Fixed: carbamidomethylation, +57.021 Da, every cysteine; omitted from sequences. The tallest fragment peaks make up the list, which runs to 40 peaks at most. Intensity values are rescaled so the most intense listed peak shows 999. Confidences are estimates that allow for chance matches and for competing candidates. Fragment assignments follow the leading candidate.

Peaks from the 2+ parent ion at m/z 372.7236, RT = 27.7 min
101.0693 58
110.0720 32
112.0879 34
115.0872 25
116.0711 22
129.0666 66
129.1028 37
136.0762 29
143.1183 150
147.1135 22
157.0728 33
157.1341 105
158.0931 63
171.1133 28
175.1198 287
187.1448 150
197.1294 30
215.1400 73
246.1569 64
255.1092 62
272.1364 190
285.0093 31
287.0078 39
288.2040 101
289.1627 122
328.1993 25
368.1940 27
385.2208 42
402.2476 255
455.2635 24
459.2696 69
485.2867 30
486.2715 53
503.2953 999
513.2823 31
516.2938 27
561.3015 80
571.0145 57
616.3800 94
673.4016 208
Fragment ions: y(1) +R (175.1198), y(2) +N (289.1627), y(3) +L (402.2476), y(4) +T (503.2953), y(5) +I (616.3800), y(6) +G (673.4016), b(2) +AG (129.0666), y(1)-NH3 (158.0931), y(2)-NH3 (272.1364), y(3)-NH3 (385.2208), y(4)-H2O (485.2867), y(4)-NH3 (486.2715), y(6)-H2O++ (328.1993), a(2) (101.0693), internal-GI-CO (143.1183), internal-GI (171.1133), internal-IT-CO (187.1448), internal-IT-H2O (197.1294), internal-IT (215.1400), immonium R-NH3 (112.0879)
Candidates: {"AGITLNR": 0.99}
Modified residues: none
Formula: C31H57N11O10
Explained intensity: 76%
Measured neutral mass: 743.433 Da
Stretches of unproven order: none

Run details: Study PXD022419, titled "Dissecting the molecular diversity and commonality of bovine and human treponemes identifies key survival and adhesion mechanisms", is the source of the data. Experimental condition: organism: Treponema sp. T19; material: cell pellet. Digest: trypsin. Recorded on Q Exactive.